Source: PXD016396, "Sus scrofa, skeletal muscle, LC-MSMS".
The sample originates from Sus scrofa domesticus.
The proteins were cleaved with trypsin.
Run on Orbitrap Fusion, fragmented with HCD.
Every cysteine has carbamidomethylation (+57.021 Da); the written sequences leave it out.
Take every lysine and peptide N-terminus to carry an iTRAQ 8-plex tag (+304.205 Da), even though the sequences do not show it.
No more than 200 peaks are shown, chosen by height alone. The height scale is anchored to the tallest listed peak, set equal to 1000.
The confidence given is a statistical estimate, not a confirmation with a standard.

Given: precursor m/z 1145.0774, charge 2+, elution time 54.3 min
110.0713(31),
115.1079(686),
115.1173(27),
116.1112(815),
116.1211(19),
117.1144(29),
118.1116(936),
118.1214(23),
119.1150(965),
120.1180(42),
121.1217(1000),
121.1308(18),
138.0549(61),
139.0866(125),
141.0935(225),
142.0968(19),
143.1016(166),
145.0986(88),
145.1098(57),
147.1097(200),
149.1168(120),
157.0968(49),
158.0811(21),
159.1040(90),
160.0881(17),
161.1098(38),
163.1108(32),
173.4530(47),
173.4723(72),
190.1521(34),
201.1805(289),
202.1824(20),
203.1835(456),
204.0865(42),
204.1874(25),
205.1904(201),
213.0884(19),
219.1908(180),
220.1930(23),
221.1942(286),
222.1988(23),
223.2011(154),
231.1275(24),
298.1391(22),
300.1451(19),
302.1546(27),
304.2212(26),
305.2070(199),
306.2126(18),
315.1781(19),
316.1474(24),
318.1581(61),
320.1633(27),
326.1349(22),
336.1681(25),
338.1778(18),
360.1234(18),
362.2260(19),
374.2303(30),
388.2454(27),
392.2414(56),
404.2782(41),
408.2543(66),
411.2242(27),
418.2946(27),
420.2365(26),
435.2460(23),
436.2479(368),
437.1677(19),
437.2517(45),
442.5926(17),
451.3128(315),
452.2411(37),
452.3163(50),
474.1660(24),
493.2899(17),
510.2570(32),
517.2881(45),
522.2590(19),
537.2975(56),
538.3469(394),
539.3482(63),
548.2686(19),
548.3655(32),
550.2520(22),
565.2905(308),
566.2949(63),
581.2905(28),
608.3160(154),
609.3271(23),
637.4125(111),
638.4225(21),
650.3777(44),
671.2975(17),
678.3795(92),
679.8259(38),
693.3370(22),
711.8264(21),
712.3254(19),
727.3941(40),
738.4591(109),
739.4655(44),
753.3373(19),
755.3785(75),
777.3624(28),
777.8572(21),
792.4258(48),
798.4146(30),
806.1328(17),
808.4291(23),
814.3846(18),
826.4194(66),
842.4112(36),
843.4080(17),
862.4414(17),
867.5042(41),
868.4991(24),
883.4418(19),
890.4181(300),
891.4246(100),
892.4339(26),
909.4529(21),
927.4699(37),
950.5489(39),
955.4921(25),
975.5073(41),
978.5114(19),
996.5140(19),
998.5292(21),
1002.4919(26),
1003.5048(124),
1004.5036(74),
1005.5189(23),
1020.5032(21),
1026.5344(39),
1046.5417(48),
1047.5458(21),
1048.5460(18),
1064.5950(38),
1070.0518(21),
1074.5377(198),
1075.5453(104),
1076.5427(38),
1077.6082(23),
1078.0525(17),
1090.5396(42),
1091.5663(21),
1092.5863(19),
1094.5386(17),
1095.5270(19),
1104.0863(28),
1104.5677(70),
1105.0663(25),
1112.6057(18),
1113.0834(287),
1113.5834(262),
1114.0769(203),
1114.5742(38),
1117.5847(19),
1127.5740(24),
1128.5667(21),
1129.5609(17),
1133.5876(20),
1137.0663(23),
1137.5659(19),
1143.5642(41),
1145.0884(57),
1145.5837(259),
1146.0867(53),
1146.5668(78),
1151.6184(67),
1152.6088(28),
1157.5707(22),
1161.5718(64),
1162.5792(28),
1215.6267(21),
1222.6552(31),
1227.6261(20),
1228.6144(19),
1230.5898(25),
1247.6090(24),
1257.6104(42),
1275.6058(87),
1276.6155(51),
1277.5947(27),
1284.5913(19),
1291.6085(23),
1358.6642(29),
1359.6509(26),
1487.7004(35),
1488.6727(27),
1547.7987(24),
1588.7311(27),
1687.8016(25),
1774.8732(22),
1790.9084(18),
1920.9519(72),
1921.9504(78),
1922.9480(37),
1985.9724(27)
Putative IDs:
* MEID[Dehydrated]DLASNM[Oxidation]ETVSK - possible, 45%
* MEIDD[Dehydrated]LASNM[Oxidation]ETVSK - possible, 45%
The doubt is over which residue is modified.
Observed mass: 2288.140 Da
Annotation under the best match: tag reporter = 115.1079 | tag reporter = 115.1173 | tag reporter = 116.1112 | tag reporter = 116.1211 | tag reporter = 117.1144 | tag reporter = 118.1116 | tag reporter = 118.1214 | tag reporter = 119.1150 | tag reporter = 120.1180 | tag reporter = 121.1217 | ID[Dehydrated]D internal = 326.1349 | a1 = 408.2543 | b1 = 436.2479 | b1 isotope = 437.2517 | y1 = 451.3128 | y1 isotope = 452.3163 | a2 = 537.2975 | y2 = 538.3469 | y2 isotope = 539.3482 | b2 = 565.2905 | b2 isotope = 566.2949 | y8(2+) = 608.3160 | y3 = 637.4125 | a3 = 650.3777 | b3 = 678.3795 | y4 = 738.4591 | y4 isotope = 739.4655 | y5 = 867.5042 | b5 = 890.4181 | b5 isotope = 891.4246 | b5 2nd isotope = 892.4339 | y14(2+) = 927.4699 | a6 = 975.5073 | y6-H2O = 996.5140 | b6 = 1003.5048 | b6 isotope = 1004.5036 | a7 = 1046.5417 | a7 isotope = 1047.5458 | a7 2nd isotope = 1048.5460 | b7 = 1074.5377 | b7 isotope = 1075.5453 | b7 2nd isotope = 1076.5427 | parent-CH4SO(2+) = 1113.0834 | parent-CH4SO(2+) isotope = 1113.5834 | parent-CH4SO(2+) 2nd isotope = 1114.0769 | parent-CH4SO(2+) 3rd isotope = 1114.5742 | y8-CH4SO = 1151.6184 | b8 = 1161.5718 | b8 isotope = 1162.5792 | y8 = 1215.6267 | y9-CH4SO = 1222.6552 | a9 = 1247.6090 | b9-H2O = 1257.6104 | b9 = 1275.6058 | b9 isotope = 1276.6155 | b12-CH4SO = 1588.7311 | b13-CH4SO = 1687.8016